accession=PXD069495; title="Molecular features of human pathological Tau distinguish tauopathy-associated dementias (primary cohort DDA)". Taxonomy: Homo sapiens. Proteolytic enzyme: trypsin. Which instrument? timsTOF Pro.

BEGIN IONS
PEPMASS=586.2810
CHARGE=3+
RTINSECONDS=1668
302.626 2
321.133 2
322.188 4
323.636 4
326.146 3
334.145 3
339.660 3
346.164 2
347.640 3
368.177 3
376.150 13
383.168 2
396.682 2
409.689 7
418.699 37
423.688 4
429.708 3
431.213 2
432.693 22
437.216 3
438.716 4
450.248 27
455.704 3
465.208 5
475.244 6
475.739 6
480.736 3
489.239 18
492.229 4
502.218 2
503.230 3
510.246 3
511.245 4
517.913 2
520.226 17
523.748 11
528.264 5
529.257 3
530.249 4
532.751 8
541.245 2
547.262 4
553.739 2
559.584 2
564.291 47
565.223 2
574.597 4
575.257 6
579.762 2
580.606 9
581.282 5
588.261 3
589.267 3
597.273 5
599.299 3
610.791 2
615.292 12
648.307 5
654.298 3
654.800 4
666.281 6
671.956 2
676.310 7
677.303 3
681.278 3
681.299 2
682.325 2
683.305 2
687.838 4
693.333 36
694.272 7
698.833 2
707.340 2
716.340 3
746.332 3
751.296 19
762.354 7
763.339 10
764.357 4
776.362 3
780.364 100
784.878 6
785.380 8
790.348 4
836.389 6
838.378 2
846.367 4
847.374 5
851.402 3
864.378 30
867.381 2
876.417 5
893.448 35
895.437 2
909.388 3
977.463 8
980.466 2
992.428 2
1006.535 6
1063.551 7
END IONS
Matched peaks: 322.188 y2, 326.146 b3, 347.640 b6^2, 376.150 b7^2, 383.168 b4, 423.688 b8-H2O^2, 432.693 b8^2, 438.716 y8-NH3^2, 450.248 y4, 489.239 b9^2, 492.229 a5, 502.218 b5-H2O, 520.226 b5, 523.748 b10-H2O^2, 532.751 b10^2, 547.262 y5-NH3, 564.291 y5, 580.606 precursor-NH3^3, 588.261 b11-H2O^2, 597.273 b11^2, 610.791 y11-NH3^2, 654.298 b12^2, 654.800 b12^2 isotope, 666.281 a6, 676.310 y6-NH3, 687.838 y12^2, 693.333 y6, 694.272 b6, 707.340 y13-H2O^2, 716.340 y13^2, 751.296 b7, 762.354 y7-H2O, 763.339 y7-NH3, 776.362 y14-NH3^2, 780.364 y7, 784.878 y14^2, 785.380 y14^2 isotope, 836.389 a8, 846.367 b8-H2O, 864.378 b8, 876.417 y8-NH3, 893.448 y8, 977.463 b9, 1006.535 y9, 1063.551 y10
Top candidate: TSHGHC[+71.0371]GLLSENGAFR (confidence 99%)
Modified residues: propionamide on C6
Calculated mass: 1755.8111 Da
Explained intensity: 71%
Bond coverage: 12 of 15
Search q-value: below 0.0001
Protein's organism: Homo sapiens
Specificity: one end was not made by the enzyme